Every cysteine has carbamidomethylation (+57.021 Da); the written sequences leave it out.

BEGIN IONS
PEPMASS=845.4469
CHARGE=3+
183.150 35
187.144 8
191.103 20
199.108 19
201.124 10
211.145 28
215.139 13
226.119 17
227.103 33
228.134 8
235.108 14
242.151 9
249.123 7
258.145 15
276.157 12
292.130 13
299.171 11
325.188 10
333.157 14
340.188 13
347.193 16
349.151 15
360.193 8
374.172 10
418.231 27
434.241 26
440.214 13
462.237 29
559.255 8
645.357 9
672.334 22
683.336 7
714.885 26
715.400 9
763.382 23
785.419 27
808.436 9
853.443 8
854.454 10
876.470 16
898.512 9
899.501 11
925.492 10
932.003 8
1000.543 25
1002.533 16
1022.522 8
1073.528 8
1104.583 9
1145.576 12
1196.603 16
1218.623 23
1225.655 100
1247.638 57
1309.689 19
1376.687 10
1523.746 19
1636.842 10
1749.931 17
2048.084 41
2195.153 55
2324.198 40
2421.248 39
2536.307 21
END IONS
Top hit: LPEFGQLILFEPQGGLQNIAAEK with a sodium ion in place of a proton (+21.982 Da) (unlocalised)
How sure: highly likely
Observed mass: 2533.319 Da
Fragment annotation:
183.150: a2
199.108: int PE-CO
211.145: b2
226.119: int PQ
227.103: int PE
228.134: int NI
242.151: int QL
258.145: y2-H2O
276.157: y2
299.171: int GQL
333.157: int FGQ
340.188: b3
347.193: y3
374.172: int PEF
418.231: y4
559.255: int PEFGQ
645.357: y6
672.334: b6
785.419: b7
898.512: b8
932.003: y17(2+)
1000.543: y10
1225.655: y12
1309.689: b11
1376.687: y13
1523.746: y14
1636.842: y15
1749.931: y16
2048.084: y19
2195.153: y20
2324.198: y21
2421.248: y22

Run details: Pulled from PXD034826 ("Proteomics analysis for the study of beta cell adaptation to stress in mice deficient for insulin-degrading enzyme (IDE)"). Sample from Mus musculus. Conditions of this sample: strain: NOD; material: pancreatic islets. Proteins were subjected to digestion with trypsin. Measured on timsTOF. The software merged each recognised isotope cluster into one peak at charge 1.